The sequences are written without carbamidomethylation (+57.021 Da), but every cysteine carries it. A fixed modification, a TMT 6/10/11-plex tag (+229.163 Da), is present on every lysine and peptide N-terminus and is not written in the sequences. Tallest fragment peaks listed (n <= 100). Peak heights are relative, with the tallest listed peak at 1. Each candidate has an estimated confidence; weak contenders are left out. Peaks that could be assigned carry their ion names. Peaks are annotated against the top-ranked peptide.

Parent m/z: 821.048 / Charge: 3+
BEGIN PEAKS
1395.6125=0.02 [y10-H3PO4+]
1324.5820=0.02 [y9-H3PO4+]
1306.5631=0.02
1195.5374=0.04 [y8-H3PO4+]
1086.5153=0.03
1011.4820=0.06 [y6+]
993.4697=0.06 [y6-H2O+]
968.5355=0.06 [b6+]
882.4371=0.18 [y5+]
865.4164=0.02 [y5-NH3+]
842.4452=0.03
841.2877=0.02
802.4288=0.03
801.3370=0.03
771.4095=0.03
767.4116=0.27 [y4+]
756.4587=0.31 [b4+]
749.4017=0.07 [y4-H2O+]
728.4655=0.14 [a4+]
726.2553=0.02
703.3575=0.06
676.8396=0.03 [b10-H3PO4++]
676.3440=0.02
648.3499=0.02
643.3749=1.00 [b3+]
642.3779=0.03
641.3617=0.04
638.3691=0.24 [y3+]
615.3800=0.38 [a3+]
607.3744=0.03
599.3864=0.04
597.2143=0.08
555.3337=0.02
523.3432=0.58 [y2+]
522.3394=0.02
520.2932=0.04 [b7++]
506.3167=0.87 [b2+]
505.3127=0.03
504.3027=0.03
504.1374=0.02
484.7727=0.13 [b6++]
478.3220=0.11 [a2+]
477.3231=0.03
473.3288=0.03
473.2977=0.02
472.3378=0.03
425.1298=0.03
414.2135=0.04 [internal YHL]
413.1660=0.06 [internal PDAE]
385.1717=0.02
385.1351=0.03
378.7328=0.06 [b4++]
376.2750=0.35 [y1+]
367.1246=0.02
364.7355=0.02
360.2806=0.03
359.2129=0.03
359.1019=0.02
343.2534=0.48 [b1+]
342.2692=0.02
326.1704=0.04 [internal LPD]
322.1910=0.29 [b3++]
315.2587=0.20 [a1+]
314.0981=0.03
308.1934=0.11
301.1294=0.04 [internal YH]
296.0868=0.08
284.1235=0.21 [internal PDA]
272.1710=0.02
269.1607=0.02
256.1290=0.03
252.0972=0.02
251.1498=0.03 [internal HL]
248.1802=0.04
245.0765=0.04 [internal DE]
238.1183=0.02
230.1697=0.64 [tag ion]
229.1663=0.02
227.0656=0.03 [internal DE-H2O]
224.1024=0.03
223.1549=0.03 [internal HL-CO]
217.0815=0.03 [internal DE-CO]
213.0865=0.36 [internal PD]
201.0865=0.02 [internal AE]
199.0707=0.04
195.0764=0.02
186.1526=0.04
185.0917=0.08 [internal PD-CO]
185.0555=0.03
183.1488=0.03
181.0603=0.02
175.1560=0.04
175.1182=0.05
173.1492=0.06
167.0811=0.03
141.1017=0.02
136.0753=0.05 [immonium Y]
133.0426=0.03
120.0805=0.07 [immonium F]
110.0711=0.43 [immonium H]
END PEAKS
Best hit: IYHLPDAES(ph)DEDEDFK
Confidence: 99%
Could also be: none
Mods: phosphorylation on S9 | Explained intensity: 82% | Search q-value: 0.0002 | From protein: Septin-2 (SEPTIN2, Q15019) | Location: 210-225 | Neutral mass: 2460.122 Da

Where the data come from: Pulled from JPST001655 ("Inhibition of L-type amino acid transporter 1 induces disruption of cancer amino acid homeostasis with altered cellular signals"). Sample origin: Homo sapiens. The sample: material: biliary tract cancer cells; strain: KKU-100; time: 15 min; extract: Fe(III)-IMAC phosphopeptide enrichment. Proteins were cut into peptides with trypsin. The experiment used Q Exactive as its mass spectrometer.